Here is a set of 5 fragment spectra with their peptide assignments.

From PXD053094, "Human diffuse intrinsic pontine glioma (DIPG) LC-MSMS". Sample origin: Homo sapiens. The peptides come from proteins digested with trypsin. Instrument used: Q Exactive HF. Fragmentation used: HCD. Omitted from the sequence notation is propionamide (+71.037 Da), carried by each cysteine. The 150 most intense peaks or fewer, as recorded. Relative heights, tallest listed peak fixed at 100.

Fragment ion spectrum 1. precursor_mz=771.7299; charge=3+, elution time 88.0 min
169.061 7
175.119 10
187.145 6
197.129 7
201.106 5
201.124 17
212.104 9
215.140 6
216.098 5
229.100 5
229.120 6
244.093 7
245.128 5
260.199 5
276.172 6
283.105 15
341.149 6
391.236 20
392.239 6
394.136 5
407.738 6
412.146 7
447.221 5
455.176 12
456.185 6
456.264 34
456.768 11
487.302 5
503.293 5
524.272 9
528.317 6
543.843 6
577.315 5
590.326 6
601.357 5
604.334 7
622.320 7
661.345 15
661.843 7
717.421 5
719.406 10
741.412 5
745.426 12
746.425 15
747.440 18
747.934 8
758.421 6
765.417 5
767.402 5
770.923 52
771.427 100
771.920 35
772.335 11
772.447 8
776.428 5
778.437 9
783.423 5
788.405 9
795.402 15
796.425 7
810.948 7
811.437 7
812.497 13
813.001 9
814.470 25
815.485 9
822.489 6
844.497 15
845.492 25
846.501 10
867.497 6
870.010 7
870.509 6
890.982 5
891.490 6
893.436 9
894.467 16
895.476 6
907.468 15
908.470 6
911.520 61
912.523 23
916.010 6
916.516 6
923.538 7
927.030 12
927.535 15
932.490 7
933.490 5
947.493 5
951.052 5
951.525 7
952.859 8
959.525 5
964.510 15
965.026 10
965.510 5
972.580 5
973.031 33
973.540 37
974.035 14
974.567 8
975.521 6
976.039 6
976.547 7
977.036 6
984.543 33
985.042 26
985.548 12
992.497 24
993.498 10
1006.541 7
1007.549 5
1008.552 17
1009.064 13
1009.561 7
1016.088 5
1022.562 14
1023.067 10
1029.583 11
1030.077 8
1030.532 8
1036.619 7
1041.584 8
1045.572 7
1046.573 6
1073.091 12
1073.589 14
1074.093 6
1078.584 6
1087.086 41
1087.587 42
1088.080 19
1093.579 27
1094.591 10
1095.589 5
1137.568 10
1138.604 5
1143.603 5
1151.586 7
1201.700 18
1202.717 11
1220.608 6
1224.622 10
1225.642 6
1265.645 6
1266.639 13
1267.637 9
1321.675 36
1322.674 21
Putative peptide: KHPNEICVPMSVEFEELLK
ID confidence: 0.99
Intensity explained: 15%
Protein match: Splicing factor 3A subunit 3 (SF3A3, Q12874)
Protein's organism: Homo sapiens
Annotation: 260.199: y2, 187.145: y3^2+, 778.437: y6, 907.468: y7, 1006.541: y8, 1093.579: y9, 1224.622: y10, 1321.675: y11, 661.345: y11^2+, 893.436: b7, 447.221: b7^2+, 992.497: b8, 1220.608: b10, 964.510: a8, 661.843: y11^2+ iso1, 908.470: y7 iso1, 965.510: a8 iso1, 993.498: b8 iso1, 1007.549: y8 iso1, 1094.591: y9 iso1, 1095.589: y9 iso2, 1322.674: y11 iso1

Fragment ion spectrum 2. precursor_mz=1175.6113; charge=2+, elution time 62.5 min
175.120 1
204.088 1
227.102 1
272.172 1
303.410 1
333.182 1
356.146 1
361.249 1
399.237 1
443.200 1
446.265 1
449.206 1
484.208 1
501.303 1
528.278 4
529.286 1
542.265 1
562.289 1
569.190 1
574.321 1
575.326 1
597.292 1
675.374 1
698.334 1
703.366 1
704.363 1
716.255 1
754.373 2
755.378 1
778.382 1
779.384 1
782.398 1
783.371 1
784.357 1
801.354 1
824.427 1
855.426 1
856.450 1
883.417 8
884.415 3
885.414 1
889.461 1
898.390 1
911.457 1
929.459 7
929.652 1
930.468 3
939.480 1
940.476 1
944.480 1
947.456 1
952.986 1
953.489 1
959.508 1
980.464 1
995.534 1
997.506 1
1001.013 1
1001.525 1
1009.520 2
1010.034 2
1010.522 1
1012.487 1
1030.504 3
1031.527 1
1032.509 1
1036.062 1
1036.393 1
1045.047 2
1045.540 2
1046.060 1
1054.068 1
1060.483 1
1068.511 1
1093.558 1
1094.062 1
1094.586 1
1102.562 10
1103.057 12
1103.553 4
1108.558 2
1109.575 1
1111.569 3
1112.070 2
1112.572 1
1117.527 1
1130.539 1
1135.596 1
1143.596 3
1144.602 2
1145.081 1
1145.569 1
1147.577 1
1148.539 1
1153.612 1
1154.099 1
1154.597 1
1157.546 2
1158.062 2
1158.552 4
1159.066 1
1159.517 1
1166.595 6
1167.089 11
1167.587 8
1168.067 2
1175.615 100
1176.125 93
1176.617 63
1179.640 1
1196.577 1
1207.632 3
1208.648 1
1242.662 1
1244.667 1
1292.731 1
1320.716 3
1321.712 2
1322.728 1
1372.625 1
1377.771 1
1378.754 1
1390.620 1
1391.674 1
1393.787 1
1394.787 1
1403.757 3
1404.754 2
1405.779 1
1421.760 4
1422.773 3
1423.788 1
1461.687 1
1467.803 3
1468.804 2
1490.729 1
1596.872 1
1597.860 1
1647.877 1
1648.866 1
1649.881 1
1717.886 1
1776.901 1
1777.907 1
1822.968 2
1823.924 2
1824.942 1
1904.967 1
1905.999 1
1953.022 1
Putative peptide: RLEEPEEPKVLTPEEQLADK
ID confidence: 0.99
Intensity explained: 86%
Protein match: Eukaryotic translation initiation factor 3 subunit J (EIF3J, O75822)
Protein's organism: Homo sapiens
Annotation: 333.182: y3, 446.265: y4, 574.321: y5, 703.366: y6, 929.459: y8, 1030.504: y9, 1143.596: y10, 1242.662: y11, 1467.803: y13, 1596.872: y14, 1822.968: y16, 399.237: b3, 528.278: b4, 754.373: b6, 883.417: b7, 980.464: b8, 1108.558: b9, 1207.632: b10, 1320.716: b11, 1421.760: b12, 1647.877: b14, 824.427: b14^2+, 1776.901: b15, 1904.967: b16, 952.986: b16^2+, 1009.520: b17^2+, 1045.047: b18^2+, 1102.562: b19^2+, 911.457: y8-H2O, 1012.487: y9-H2O, 1032.509: y18-NH3^2+, 1403.757: b12-H2O, 944.480: b16-NH3^2+, 1001.013: b17-NH3^2+, 1093.558: b19-H2O^2+, 855.426: a7, 1179.640: a10, 1292.731: a11, 1166.595: precursor-H2O^2+, 1167.089: precursor-NH3^2+, 1175.615: precursor^2+, 227.102: int EP, 356.146: int EEP, 484.208: int PEEQ, 597.292: int PEEQL, 529.286: b4 iso1, 575.326: y5 iso1, 704.363: y6 iso1, 755.378: b6 iso1, 884.415: b7 iso1, 885.414: b7 iso2, 930.468: y8 iso1, 953.489: b16^2+ iso1, 1045.540: b18^2+ iso1, 1094.062: b19-H2O^2+ iso1, 1103.057: b19^2+ iso1, 1103.553: b19^2+ iso2, 1144.602: y10 iso1, 1167.587: precursor-NH3^2+ iso1, 1176.125: precursor^2+ iso1, 1176.617: precursor^2+ iso2, 1321.712: b11 iso1, 1404.754: b12-H2O iso1, 1422.773: b12 iso1, 1423.788: b12 iso2, 1468.804: y13 iso1, 1777.907: b15 iso1

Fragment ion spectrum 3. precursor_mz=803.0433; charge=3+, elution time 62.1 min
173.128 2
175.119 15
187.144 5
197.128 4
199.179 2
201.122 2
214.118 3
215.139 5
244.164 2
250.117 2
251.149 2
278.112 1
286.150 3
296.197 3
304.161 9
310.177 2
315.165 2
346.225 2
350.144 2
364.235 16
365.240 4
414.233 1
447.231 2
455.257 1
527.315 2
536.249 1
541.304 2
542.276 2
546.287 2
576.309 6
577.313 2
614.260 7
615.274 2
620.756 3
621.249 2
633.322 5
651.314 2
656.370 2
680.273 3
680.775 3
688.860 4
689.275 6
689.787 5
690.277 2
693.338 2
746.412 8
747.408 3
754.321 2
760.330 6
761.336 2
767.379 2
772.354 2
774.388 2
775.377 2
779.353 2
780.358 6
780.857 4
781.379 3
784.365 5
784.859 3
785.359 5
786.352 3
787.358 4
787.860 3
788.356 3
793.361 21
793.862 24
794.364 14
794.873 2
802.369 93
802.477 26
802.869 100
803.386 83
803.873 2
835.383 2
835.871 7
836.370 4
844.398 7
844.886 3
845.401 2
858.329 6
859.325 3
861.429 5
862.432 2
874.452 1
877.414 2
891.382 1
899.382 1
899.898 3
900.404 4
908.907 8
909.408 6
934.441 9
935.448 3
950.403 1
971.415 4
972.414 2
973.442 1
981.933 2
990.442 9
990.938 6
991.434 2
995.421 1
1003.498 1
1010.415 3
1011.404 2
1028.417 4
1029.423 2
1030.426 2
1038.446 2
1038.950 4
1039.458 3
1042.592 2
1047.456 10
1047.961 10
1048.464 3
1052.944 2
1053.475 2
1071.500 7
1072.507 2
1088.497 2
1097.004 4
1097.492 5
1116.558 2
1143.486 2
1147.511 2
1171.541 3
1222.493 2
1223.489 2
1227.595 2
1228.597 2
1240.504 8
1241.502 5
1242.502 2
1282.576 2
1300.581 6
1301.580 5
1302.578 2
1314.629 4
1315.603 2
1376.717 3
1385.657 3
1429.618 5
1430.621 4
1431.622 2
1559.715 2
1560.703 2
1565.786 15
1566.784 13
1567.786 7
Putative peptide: LTVNYEQCASGVHGPEGFHYK
ID confidence: 0.99
Intensity explained: 19%
Protein match: Interferon-induced, double-stranded RNA-activated protein kinase (EIF2AK2, P19525)
Protein's organism: Homo sapiens
Annotation: 310.177: y2, 447.231: y3, 651.314: y5, 780.358: y6, 877.414: y7, 934.441: y8, 1071.500: y9, 536.249: y9^2+, 1227.595: y11, 1314.629: y12, 1385.657: y13, 693.338: y13^2+, 1559.715: y14, 844.398: y15^2+, 908.907: y16^2+, 990.442: y17^2+, 1047.456: y18^2+, 1097.004: y19^2+, 1147.511: y20^2+, 215.139: b2, 1053.475: y9-H2O, 835.383: y15-H2O^2+, 835.871: y15-NH3^2+, 899.898: y16-H2O^2+, 981.933: y17-NH3^2+, 1038.446: y18-H2O^2+, 1038.950: y18-NH3^2+, 1088.497: y19-NH3^2+, 197.128: b2-H2O, 296.197: b3-H2O, 187.144: a2, 315.165: int TVN, 836.370: y15-NH3^2+ iso1, 900.404: y16-H2O^2+ iso1, 909.408: y16^2+ iso1, 935.448: y8 iso1, 990.938: y17^2+ iso1, 991.434: y17^2+ iso2, 1039.458: y18-NH3^2+ iso1, 1047.961: y18^2+ iso1, 1048.464: y18^2+ iso2, 1072.507: y9 iso1, 1228.597: y11 iso1

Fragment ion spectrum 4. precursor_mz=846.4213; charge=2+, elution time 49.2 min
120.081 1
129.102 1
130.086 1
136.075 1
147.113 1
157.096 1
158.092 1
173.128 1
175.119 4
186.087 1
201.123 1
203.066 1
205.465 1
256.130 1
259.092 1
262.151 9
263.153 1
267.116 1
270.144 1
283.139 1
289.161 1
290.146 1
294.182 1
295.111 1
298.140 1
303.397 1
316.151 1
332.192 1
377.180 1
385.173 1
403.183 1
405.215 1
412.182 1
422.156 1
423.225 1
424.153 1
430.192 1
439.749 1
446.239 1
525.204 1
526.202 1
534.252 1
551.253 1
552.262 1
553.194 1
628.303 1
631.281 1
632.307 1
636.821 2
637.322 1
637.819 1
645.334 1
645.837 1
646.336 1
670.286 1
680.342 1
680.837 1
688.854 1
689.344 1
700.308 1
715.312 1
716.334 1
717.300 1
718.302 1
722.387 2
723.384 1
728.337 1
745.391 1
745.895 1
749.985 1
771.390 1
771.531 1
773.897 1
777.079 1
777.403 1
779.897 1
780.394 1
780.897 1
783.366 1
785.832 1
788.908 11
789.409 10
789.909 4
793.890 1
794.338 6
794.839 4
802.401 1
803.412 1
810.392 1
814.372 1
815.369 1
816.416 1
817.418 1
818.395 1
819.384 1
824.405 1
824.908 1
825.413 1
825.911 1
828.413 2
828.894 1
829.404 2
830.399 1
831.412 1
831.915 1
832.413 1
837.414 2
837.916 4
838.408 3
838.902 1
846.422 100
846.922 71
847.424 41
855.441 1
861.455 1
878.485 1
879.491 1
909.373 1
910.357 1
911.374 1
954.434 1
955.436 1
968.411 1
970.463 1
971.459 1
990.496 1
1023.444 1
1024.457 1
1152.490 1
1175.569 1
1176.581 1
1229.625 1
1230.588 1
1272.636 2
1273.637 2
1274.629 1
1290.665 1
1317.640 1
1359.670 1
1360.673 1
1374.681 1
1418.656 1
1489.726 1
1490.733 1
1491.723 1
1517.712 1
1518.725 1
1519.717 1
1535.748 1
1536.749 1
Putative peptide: DSLSPGQERPYSTVR
ID confidence: 0.99
Intensity explained: 82%
Protein match: Proline-, glutamic acid- and leucine-rich protein 1 (PELP1, Q8IZL8)
Protein's organism: Homo sapiens
Annotation: 175.119: y1, 722.387: y6, 878.485: y7, 439.749: y7^2+, 645.334: y11^2+, 688.854: y12^2+, 745.391: y13^2+, 788.908: y14^2+, 203.066: b2, 316.151: b3, 403.183: b4, 814.372: b8, 970.463: b9, 534.252: b10^2+, 1230.588: b11, 1418.656: b13, 1517.712: b14, 158.092: y1-NH3, 861.455: y7-NH3, 990.496: y8-NH3, 1175.569: y10-NH3, 1272.636: y11-NH3, 636.821: y11-NH3^2+, 1359.670: y12-NH3, 680.342: y12-NH3^2+, 779.897: y14-H2O^2+, 780.394: y14-NH3^2+, 298.140: b3-H2O, 385.173: b4-H2O, 1489.726: a14, 837.414: precursor-H2O^2+, 837.916: precursor-NH3^2+, 846.422: precursor^2+, 173.128: int SL-CO, 186.087: int GQ, 201.123: int SL, 283.139: int PGQ, 412.182: int PGQE, 136.075: imm. Y, 637.322: y11-NH3^2+ iso1, 637.819: y11-NH3^2+ iso2, 645.837: y11^2+ iso1, 646.336: y11^2+ iso2, 723.384: y6 iso1, 745.895: y13^2+ iso1, 780.897: y14-NH3^2+ iso1, 789.409: y14^2+ iso1, 789.909: y14^2+ iso2, 815.369: b8 iso1, 846.922: precursor^2+ iso1, 847.424: precursor^2+ iso2, 879.491: y7 iso1, 971.459: b9 iso1, 1176.581: y10-NH3 iso1, 1273.637: y11-NH3 iso1, 1274.629: y11-NH3 iso2, 1360.673: y12-NH3 iso1, 1490.733: a14 iso1, 1518.725: b14 iso1, 1519.717: b14 iso2

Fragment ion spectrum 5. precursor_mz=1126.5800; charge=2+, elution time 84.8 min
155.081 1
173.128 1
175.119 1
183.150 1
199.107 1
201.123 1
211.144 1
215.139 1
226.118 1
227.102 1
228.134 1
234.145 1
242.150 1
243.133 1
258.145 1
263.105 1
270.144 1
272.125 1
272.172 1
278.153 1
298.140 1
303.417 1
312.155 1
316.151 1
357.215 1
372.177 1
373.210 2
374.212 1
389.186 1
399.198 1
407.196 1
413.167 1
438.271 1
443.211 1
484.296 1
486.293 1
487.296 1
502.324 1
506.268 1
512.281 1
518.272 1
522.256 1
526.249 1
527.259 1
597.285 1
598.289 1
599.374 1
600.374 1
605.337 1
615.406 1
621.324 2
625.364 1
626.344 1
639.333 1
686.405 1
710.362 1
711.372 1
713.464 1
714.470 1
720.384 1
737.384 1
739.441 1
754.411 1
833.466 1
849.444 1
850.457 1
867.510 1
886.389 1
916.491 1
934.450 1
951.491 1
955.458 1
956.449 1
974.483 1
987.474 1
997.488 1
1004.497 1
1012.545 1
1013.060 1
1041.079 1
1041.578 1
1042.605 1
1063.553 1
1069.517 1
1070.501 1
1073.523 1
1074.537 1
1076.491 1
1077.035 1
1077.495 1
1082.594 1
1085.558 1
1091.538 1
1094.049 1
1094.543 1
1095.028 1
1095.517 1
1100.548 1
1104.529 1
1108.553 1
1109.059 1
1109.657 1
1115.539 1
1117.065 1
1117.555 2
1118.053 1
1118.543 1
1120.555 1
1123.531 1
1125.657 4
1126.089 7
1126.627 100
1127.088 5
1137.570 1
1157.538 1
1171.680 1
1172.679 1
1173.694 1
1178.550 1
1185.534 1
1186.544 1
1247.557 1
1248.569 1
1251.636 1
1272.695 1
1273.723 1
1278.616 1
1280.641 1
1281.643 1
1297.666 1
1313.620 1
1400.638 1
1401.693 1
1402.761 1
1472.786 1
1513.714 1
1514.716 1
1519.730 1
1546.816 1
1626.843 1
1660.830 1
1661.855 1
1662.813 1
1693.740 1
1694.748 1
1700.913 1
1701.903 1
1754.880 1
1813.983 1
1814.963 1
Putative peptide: VGDIIQIISKDDHNWWQGK
ID confidence: 0.90
Intensity explained: 5%
Protein match: Peripheral plasma membrane protein CASK (CASK, O14936)
Protein's organism: Homo sapiens
Annotation: 518.272: y4, 955.458: y7, 1070.501: y8, 1185.534: y9, 1313.620: y10, 1400.638: y11, 1513.714: y12, 1754.880: y14, 1077.035: y18^2+, 272.125: b3, 626.344: b6, 739.441: b7, 1117.555: precursor-H2O^2+, 1118.053: precursor-H2O^2+ iso1, 1186.544: y9 iso1, 1514.716: y12 iso1